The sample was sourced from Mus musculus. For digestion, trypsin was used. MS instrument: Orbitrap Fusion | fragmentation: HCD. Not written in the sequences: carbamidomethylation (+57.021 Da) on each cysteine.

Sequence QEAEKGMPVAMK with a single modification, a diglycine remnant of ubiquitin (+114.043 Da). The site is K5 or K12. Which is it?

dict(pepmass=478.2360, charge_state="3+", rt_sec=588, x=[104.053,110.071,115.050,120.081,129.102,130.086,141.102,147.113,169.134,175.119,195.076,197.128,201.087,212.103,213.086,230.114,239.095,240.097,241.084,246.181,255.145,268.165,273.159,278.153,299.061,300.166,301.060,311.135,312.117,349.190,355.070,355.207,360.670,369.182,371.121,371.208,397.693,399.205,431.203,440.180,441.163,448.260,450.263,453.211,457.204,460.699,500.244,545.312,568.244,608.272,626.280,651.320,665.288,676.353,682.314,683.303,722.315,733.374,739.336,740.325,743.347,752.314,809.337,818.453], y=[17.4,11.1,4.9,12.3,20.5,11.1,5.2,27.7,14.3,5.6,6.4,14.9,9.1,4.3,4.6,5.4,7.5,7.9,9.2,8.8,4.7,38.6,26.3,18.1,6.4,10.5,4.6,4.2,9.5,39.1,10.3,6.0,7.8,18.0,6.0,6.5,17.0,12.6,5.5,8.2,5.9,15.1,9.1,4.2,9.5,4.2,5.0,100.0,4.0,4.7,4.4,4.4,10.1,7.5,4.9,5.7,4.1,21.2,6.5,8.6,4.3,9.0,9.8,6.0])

The fragment evidence, y1 at 147.113, y3 at 349.190 and y5 at 545.312, agrees with K5 but not with K12. The location is K5: QEAEK[GG]GMPVAMK.

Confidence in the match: firm, 99%
Peak identities:
104.05 → immonium M
129.10 → y1-18
130.09 → y1-17
147.11 → y1
169.13 → int PV-28
197.13 → int PV
201.09 → int EA
230.11 → a2
240.10 → b2-18
241.08 → b2-17
268.17 → int PVA
273.16 → y5^2
278.15 → y2
300.17 → int K[GG]G
311.14 → b3-18
312.12 → b3-17
349.19 → y3
399.21 → int MPVA
440.18 → b4-18
441.16 → b4-17
448.26 → y4
500.24 → int AEK[GG]G
545.31 → y5
676.35 → y6
682.31 → b5-18
683.30 → b5-17
733.37 → y7
739.34 → b6-18
740.33 → b6-17